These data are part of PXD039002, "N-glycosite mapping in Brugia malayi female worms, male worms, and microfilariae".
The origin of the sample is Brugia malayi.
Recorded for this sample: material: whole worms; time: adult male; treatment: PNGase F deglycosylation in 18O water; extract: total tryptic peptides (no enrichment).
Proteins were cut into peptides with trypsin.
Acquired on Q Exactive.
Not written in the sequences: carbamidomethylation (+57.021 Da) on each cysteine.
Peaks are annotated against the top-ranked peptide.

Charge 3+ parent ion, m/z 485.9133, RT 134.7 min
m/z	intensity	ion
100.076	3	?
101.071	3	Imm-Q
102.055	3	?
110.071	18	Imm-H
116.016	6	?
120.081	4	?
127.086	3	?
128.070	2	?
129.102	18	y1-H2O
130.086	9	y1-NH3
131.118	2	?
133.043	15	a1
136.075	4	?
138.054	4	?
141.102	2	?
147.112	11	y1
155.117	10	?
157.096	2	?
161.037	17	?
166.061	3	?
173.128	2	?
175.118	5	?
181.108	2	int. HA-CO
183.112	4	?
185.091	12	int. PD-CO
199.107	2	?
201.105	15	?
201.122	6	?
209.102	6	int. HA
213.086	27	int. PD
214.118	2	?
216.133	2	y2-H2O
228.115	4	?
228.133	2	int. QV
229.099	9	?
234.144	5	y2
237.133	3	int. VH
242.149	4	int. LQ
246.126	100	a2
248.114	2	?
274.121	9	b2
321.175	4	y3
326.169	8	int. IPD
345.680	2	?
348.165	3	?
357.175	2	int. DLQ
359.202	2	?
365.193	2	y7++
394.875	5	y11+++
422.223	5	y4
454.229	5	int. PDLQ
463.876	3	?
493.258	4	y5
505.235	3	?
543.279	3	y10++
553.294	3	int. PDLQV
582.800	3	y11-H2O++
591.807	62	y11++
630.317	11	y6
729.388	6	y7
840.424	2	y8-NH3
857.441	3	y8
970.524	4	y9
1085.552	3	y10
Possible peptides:
1. CIPDLQVHATSSK (prob. 0.99)
Mods: only the fixed ones
Chemical formula: C61H102N18O21S
Calculated mass: 1454.7188 Da
Precursor mass error: -0.5 ppm
Share of listed intensity explained: 75%
Backbone bonds with an ion: 11 of 12
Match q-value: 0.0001
Species: Brugia malayi
Precursor neutral mass: 1454.718 Da
Order taken from the database: C1-I2